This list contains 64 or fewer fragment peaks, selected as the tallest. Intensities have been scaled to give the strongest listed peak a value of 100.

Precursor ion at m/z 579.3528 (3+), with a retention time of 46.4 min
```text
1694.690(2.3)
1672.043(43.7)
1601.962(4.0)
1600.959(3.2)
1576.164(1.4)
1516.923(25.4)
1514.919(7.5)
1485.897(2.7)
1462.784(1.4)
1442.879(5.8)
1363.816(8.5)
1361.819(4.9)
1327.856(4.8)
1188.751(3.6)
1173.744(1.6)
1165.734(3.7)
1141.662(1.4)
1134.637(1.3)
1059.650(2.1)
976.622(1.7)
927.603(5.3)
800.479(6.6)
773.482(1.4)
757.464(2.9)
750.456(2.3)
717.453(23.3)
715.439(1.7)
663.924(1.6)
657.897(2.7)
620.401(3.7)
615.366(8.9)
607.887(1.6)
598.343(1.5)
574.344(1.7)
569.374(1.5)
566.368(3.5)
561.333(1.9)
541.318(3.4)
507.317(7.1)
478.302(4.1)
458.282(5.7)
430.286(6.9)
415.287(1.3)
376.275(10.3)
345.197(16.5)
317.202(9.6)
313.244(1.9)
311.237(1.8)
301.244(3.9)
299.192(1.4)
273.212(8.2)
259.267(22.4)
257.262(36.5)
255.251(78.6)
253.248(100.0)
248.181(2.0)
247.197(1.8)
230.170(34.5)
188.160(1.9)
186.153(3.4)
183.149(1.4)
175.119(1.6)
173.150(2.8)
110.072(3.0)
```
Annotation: 376.275 y1, 507.317 y2, 620.401 y3, 717.453 y4, 566.368 y6²⁺, 345.197 b1, 458.282 b2, 615.366 b7²⁺, 1327.856 y8-CH4SO, 541.318 b3-CH4SO, 598.343 b4-CH4SO, 1165.734 b7-CH4SO, 317.202 a1, 430.286 a2, 230.170 cleaved tag
Rank 1: [TMT6plex]-DLM[Oxidation]GK[TMT6plex]PLMK[TMT6plex], almost certain, 99%
Error: +1.2 ppm
Bonds covered: 7 of 8
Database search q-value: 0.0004

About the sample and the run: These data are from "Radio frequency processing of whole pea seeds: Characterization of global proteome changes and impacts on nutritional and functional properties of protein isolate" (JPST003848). The analysed material came from Lathyrus oleraceus subsp. oleraceus. The sample: material: seed protein isolate. Proteolysis: trypsin. Spectra were acquired on Q Exactive.